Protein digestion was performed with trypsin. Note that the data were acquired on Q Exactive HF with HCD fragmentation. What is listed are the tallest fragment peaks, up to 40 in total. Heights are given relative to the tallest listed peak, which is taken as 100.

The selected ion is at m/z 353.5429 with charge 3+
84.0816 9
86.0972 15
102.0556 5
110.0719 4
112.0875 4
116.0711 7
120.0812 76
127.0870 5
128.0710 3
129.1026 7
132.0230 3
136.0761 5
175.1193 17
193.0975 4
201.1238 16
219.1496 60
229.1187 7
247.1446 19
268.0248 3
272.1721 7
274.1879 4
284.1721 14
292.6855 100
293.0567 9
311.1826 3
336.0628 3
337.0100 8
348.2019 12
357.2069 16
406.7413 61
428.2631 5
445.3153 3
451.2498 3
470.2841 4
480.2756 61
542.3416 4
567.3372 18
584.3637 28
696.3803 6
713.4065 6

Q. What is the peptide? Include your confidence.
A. VFVEPGRVR
Est. probability: 99%

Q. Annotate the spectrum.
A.
292.6855: y5(2+)
120.0812: F immonium
480.2756: y8(2+)
406.7413: y7(2+)
219.1496: a2
584.3637: y5
247.1446: b2
567.3372: y5-17
175.1193: y1
357.2069: y6(2+)
201.1238: int(VE-28)
284.1721: y5-17(2+)
348.2019: y6-18(2+)
229.1187: int(VE)
696.3803: y6-17
713.4065: y6
102.0556: E immonium
470.2841: y4-17
274.1879: y2
112.0875: R-17 immonium
311.1826: int(PGR)

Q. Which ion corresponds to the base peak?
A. m/z 292.6855 is assigned as y5(2+), that is, the last 5 residues (PGRVR), charge 2+.

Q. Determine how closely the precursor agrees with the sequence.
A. Theoretical m/z = 353.5417, thus error = +3.4 ppm.

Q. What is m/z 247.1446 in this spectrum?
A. m/z: 247.1446 | Ion: b2 | Description: the first 2 residues (VF), charge 1+

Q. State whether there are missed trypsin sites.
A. Yes; the enzyme missed 1, after R7.